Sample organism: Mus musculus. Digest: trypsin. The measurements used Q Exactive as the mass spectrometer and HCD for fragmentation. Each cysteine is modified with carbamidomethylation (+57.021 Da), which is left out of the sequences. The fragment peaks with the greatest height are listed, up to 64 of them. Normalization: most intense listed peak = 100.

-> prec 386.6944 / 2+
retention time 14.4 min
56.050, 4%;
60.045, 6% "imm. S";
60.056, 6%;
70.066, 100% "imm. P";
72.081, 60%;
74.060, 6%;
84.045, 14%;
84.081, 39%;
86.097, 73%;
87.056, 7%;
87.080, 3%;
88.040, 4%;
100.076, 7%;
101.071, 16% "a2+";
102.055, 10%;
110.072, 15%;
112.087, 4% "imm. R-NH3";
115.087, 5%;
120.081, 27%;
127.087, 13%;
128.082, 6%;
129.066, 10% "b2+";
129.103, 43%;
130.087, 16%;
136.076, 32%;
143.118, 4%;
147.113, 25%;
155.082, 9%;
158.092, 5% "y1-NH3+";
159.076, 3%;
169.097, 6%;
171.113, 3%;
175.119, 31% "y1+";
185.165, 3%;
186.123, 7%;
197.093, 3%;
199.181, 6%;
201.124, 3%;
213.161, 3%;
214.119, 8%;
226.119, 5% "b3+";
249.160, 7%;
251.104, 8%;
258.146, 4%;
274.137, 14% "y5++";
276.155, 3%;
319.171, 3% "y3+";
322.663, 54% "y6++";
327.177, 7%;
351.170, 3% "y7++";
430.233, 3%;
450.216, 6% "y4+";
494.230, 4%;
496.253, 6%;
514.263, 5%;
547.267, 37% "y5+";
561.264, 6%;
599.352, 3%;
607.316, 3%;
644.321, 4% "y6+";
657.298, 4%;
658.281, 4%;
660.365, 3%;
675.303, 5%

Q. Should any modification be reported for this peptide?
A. None to report.

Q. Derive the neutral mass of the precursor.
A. 771.374 Da, calculated as (m/z − 1.00728) × 2.

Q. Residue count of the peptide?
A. The peptide has 8 residues.

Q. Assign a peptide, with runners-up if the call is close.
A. AGPPMGSR (prob. 99%)

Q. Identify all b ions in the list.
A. b2 and b3.

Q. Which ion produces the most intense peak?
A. The peak at m/z 70.066 belongs to imm. P, i.e. the immonium ion of proline.

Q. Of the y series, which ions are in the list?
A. y1, y3, y4, y5, y6 and y7.